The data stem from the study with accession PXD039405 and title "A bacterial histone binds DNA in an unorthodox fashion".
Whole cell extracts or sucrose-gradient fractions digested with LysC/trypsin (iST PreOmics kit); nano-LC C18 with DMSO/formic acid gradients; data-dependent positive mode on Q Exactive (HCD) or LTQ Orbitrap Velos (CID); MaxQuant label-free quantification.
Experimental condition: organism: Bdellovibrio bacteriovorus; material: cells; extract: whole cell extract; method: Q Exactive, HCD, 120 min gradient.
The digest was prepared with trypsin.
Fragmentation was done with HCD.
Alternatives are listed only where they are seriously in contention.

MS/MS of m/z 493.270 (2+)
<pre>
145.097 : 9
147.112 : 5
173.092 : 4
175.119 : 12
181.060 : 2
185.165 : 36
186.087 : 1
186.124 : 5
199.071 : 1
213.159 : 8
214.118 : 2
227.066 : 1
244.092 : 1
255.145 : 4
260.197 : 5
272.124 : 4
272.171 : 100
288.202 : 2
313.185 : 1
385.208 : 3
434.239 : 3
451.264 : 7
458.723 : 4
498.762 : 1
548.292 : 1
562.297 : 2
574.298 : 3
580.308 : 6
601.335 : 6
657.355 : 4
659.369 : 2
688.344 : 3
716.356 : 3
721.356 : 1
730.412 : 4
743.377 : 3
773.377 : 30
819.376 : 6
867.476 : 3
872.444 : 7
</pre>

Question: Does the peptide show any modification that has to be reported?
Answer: None.

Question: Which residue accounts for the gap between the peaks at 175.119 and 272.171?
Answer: Spacing 97.052 -> proline (P), residue mass 97.053.

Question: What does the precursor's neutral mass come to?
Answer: Mass (neutral) 984.525 Da, computed as (m/z − 1.00728) × 2.

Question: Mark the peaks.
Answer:
* 175.119 = y1+ +R
* 272.171 = y2+ +P
* 601.335 = y5+ +LTD
* 716.356 = y6+ +D
* 773.377 = y7+ +G
* 872.444 = y8+ +V
* 213.159 = b2+ +IV
* 385.208 = b4+ +GD
* 255.145 = y2-NH3+
* 185.165 = a2+
* 272.124 = int VGD

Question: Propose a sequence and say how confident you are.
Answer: IVGDLTDPR
Certainty: almost certain, 99%